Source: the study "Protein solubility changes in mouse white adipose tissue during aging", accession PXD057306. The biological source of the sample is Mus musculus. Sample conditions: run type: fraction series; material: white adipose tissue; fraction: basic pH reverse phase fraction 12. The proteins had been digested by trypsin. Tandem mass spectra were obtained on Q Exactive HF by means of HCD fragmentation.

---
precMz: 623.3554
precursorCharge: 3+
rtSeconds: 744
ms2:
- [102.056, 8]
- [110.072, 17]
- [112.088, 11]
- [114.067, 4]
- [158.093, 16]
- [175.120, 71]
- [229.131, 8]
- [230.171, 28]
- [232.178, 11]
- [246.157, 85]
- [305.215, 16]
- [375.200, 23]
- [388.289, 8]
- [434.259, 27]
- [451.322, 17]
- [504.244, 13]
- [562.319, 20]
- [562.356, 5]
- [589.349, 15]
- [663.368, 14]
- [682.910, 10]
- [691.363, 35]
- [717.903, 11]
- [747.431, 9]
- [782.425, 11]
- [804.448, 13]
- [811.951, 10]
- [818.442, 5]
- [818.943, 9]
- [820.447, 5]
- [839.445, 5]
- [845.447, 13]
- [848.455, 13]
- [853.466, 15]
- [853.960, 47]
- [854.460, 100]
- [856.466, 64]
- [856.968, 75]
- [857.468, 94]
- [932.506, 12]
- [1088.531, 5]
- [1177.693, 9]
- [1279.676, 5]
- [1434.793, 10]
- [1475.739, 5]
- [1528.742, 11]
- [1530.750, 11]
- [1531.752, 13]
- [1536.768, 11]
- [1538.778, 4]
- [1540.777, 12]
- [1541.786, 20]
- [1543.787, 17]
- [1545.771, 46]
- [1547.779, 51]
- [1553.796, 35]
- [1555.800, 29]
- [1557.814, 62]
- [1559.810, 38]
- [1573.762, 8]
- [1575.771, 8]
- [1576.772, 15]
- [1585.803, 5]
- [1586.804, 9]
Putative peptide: (tmtpro)-EQELQK(tmtpro)EEAR, probability 0.99
Monoisotopic mass: 1867.0296 Da | Precursor mass error: +7.9 ppm | Share of listed intensity explained: 32% | Cleavages seen: 9 of 9 | From protein: Spectrin alpha chain, erythrocytic 1 (Spta1, P08032) | Taxon: Mus musculus | Order taken from the database: none
Explained peaks: 246.157 (y2); 175.120 (y1); 691.363 (b3); 434.259 (b1); 375.200 (y3); 562.319 (b2); 158.093 (y1-NH3); 305.215 (whole tag); 589.349 (y7++); 663.368 (a3); 504.244 (y4); 804.448 (b4); 932.506 (b5); 112.088 (imm. R-NH3); 717.903 (y9++); 682.910 (b6++); 1434.793 (y9); 811.951 (b8++); 1177.693 (y7); 747.431 (b7++); 229.131 (y2-NH3); 102.056 (imm. E)